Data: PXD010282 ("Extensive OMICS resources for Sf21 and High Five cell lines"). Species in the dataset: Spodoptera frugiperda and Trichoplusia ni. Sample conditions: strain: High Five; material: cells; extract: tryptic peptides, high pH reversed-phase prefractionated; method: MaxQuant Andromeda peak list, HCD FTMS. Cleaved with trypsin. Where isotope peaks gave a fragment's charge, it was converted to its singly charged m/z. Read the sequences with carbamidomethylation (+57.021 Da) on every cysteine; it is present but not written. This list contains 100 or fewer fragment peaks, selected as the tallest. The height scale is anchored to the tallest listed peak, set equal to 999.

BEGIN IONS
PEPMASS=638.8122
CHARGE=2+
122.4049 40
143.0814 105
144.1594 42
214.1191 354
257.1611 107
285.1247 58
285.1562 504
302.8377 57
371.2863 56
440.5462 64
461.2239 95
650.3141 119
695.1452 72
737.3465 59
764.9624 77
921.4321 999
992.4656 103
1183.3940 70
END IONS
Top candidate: AAAAAPSSPEYNK
ID confidence: 99%
Could also be: none
Mods: none | Formula: C55H85N15O20 | Calculated mass: 1275.6095 Da | Error: +0.2 ppm | Bonds covered: 6 of 12 | Taxon: Trichoplusia ni | Neutral mass: 1275.610 Da | Order taken from the database: P6-S7, P9-K13
What each peak is:
b2: 143.0814
b3: 214.1191
a4: 257.1611
b4: 285.1562
y8++: 461.2239
y5: 650.3141
y6: 737.3465
y8: 921.4321
y9: 992.4656